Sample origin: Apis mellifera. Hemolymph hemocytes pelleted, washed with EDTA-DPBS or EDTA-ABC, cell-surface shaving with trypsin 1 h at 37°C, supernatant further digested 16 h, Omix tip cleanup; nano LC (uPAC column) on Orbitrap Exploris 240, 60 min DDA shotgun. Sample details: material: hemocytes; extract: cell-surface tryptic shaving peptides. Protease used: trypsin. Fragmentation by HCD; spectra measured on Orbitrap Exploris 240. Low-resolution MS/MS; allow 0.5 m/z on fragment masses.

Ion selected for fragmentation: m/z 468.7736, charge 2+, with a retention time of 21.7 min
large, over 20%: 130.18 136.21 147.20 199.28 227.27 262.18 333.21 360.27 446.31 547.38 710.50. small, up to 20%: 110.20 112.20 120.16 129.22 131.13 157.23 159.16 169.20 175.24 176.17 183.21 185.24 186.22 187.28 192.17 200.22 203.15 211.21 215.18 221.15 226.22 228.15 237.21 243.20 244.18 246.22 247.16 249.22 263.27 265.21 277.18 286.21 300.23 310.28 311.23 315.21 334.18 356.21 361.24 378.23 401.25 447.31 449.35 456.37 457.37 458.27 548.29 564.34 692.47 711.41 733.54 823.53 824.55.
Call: LLYTLADK, probability 0.99
Calculated mass: 935.5328 Da | Share of listed intensity explained: 53% | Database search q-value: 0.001 | From protein: Electron transfer flavoprotein subunit alpha (551710, A0A7M7RA70) | Measured neutral mass: 935.533 Da
Peak labels: [(129.22, "y1-H2O"), (130.18, "y1-NH3"), (136.21, "imm Y"), (147.20, "y1"), (199.28, "a2"), (227.27, "b2"), (262.18, "y2"), (315.21, "y3-H2O"), (333.21, "y3"), (446.31, "y4"), (447.31, "y4 13C"), (547.38, "y5"), (548.29, "y5 13C"), (692.47, "y6-H2O"), (710.50, "y6"), (711.41, "y6 13C"), (823.53, "y7"), (824.55, "y7 13C")]